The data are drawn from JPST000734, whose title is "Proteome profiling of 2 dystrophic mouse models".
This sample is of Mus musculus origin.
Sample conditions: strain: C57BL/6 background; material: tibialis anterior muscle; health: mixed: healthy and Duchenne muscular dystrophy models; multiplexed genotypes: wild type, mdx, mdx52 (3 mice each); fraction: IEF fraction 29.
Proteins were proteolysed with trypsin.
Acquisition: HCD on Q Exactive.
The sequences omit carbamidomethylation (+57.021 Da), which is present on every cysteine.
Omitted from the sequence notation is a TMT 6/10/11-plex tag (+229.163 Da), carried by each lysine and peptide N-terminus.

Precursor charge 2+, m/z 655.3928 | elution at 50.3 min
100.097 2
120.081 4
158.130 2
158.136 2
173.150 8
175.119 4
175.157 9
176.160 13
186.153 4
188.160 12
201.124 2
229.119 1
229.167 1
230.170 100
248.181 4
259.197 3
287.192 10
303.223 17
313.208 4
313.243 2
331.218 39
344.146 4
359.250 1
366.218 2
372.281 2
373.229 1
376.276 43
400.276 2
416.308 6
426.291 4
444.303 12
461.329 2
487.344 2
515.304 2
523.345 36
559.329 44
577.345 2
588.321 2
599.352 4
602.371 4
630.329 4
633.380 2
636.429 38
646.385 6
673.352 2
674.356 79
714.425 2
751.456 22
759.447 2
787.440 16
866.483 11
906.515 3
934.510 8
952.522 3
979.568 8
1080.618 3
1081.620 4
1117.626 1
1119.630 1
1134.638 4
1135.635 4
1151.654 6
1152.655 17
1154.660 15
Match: TIDDIFK, 99%
Modifications: only the fixed ones
Error: +1.2 ppm
Species: Mus musculus
Observed mass: 1308.771 Da
Peak identities: {"120.08": "F immonium", "201.12": "int. ID-CO", "229.12": "int. ID", "230.17": "tag ion", "303.22": "a1", "331.22": "b1", "344.15": "int. IDD", "359.25": "y1-NH3", "376.28": "y1", "416.31": "a2", "426.29": "b2-H2O", "444.30": "b2", "523.35": "y2", "559.33": "b3", "636.43": "y3", "646.39": "p-H2O^2+", "674.36": "b4", "751.46": "y4", "759.45": "a5", "787.44": "b5", "866.48": "y5", "906.52": "a6", "934.51": "b6", "979.57": "y6"}